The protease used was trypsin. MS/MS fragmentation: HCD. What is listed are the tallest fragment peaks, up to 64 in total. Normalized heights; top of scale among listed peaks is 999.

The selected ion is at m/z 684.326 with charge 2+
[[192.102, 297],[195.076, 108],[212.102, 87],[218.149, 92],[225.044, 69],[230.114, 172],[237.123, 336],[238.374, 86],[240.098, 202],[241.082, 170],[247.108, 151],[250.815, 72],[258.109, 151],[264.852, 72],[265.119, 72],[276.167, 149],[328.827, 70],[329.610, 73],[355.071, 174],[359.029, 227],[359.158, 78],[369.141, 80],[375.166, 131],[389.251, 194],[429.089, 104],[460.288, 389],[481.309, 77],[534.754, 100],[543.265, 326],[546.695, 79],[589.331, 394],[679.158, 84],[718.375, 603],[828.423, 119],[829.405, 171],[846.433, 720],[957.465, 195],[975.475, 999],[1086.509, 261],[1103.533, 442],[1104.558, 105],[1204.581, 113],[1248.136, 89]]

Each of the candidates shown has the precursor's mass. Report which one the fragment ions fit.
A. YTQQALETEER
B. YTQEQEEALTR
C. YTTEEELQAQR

B, i.e. YTQEQEEALTR. The matched b and y ions number 4 for A, 10 for B and 3 for C.

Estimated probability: 0.99
Assignments: 212.102 = int TQ-H2O | 230.114 = int TQ | 237.123 = a_2 | 240.098 = int QE-H2O | 247.108 = b_2-H2O | 258.109 = int QE | 265.119 = b_2 | 276.167 = y_2 | 359.158 = int TQE | 375.166 = b_3-H2O | 389.251 = y_3 | 460.288 = y_4 | 543.265 = y_9-H2O^2 | 589.331 = y_5 | 718.375 = y_6 | 828.423 = y_7-H2O | 829.405 = y_7-NH3 | 846.433 = y_7 | 957.465 = y_8-H2O | 975.475 = y_8 | 1086.509 = y_9-NH3 | 1103.533 = y_9 | 1204.581 = y_10